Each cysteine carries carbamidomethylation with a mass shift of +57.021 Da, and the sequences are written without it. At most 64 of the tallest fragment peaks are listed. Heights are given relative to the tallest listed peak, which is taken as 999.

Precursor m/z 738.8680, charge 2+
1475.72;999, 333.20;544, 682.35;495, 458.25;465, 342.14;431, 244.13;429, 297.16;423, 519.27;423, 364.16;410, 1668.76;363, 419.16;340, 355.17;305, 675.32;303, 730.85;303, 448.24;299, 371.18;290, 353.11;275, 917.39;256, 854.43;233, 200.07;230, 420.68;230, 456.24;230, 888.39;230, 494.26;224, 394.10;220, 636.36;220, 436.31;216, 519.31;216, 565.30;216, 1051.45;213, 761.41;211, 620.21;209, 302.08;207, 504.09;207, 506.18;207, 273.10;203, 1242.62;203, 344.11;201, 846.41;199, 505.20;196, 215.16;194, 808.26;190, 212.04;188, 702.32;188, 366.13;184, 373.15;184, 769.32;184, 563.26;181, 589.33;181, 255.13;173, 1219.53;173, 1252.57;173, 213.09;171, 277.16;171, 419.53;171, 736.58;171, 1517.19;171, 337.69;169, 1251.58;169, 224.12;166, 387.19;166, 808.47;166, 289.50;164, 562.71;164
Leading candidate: KPSIYWEDPWR (confidence 90%)
Modifications: none
Formula: C71H97N17O18
Matched intensity: 9%
Protein match: Large ribosomal subunit protein mL67 (MHR1, Q06630)
Position in protein: 160-170
Precursor neutral mass: 1475.721 Da
Order taken from the database: K1-P2, S3-I4, E7-D8, P9-R11
Marked peaks:
1475.72;999 (none), 333.20;544 (none), 682.35;495 (none), 458.25;465 (y3), 342.14;431 (none), 244.13;429 (none), 297.16;423 (none), 519.27;423 (none), 364.16;410 (none), 1668.76;363 (none), 419.16;340 (none), 355.17;305 (none), 675.32;303 (none), 730.85;303 (none), 448.24;299 (none), 371.18;290 (none), 353.11;275 (none), 917.39;256 (none), 854.43;233 (none), 200.07;230 (none), 420.68;230 (none), 456.24;230 (none), 888.39;230 (y6), 494.26;224 (none), 394.10;220 (none), 636.36;220 (none), 436.31;216 (none), 519.31;216 (none), 565.30;216 (none), 1051.45;213 (y7), 761.41;211 (none), 620.21;209 (none), 302.08;207 (none), 504.09;207 (none), 506.18;207 (none), 273.10;203 (none), 1242.62;203 (none), 344.11;201 (none), 846.41;199 (none), 505.20;196 (none), 215.16;194 (none), 808.26;190 (none), 212.04;188 (none), 702.32;188 (y5), 366.13;184 (none), 373.15;184 (none), 769.32;184 (none), 563.26;181 (none), 589.33;181 (b5), 255.13;173 (none), 1219.53;173 (none), 1252.57;173 (none), 213.09;171 (none), 277.16;171 (none), 419.53;171 (none), 736.58;171 (none), 1517.19;171 (none), 337.69;169 (none), 1251.58;169 (y9), 224.12;166 (none), 387.19;166 (none), 808.47;166 (none), 289.50;164 (none), 562.71;164 (none)

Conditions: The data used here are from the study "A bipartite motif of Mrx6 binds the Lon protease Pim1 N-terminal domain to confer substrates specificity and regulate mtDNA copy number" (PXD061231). Sample organism: Saccharomyces cerevisiae. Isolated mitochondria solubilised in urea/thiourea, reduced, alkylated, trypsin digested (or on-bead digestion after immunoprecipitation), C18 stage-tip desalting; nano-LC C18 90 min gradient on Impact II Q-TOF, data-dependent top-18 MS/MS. Sample conditions: material: mitochondria. Proteolysis was carried out with trypsin. Measured on impact II. These are deconvoluted peaks, so an ion of higher charge, the precursor included, can appear at its 1+ m/z.